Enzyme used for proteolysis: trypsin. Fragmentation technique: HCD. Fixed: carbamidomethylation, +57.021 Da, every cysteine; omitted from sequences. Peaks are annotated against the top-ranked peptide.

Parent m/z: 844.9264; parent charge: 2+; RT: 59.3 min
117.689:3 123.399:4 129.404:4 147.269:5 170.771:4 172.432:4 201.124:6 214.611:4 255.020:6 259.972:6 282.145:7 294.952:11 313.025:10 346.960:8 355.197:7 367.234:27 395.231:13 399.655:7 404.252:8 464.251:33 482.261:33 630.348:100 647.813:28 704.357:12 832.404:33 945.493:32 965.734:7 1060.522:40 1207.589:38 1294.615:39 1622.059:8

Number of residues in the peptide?
15 residues in total.

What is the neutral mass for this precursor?
Multiplying (m/z − 1.00728) by 2 gives a neutral mass of 1687.838 Da.

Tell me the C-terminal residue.
Lysine, i.e. K.

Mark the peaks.
y3 at 404.25 | y5 at 630.35 | y7 at 832.40 | y8 at 945.49 | y9 at 1060.52 | y10 at 1207.59 | y11 at 1294.62 | y11++ at 647.81 | y12++ at 704.36 | b3 at 282.15 | b4 at 395.23 | b5 at 482.26 | b5-H2O at 464.25 | a4 at 367.23 | int. LS at 201.12 | int. PEK at 355.20

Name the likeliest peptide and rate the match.
#1 [-17.0265]-QGILSFDLSDPEKEK (confidence 99%)

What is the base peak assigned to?
For m/z 630.348, the assignment is y5: the last 5 residues (PEKEK), charge 1+.